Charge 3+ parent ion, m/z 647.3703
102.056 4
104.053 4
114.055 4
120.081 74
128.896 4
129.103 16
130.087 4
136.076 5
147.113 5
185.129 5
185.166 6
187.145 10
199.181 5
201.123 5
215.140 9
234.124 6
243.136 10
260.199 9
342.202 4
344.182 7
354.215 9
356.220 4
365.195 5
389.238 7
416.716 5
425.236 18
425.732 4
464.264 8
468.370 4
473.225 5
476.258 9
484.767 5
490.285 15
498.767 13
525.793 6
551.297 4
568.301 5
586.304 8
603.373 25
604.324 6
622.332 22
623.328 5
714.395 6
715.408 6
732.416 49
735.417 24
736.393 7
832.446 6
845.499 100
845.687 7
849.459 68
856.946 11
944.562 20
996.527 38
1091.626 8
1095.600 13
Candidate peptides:
- LGGHVSALNFVIELTELK 0.65
- IGGHVSALNFVIELTELK 0.30
I/L variants: identical fragment masses.
Marked peaks, assuming the first:
ion	m/z
y(7)	845.50
immonium F	120.08
b(9)	849.46
y(6)	732.42
b(10)	996.53
y(5)	603.37
b(8)	735.42
b(7)	622.33
y(8)	944.56
b(9)++	425.24
y(1)-H2O	129.10
y(4)	490.29
b(10)++	498.77
b(11)	1095.60
internal LT-CO	187.15
internal IE	243.14
internal LT	215.14
y(2)	260.20
y(9)	1091.63
b(5)	464.26
internal ELT	344.18
y(3)	389.24
b(7)-H2O	604.32
y(6)-H2O	714.40
b(9)-NH3++	416.72
internal ELTE	473.23
b(4)	365.20
y(1)	147.11
internal AL	185.13
b(6)	551.30
internal IEL	356.22
immonium E	102.06
internal VIE	342.20
y(1)-NH3	130.09

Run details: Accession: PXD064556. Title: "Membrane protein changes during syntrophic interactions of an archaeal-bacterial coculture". The study's record names Nitratidesulfovibrio vulgaris str. Hildenborough and Methanococcus maripaludis S2. The protein sample was treated with trypsin for digestion. Run on Orbitrap Exploris 480, fragmented with HCD.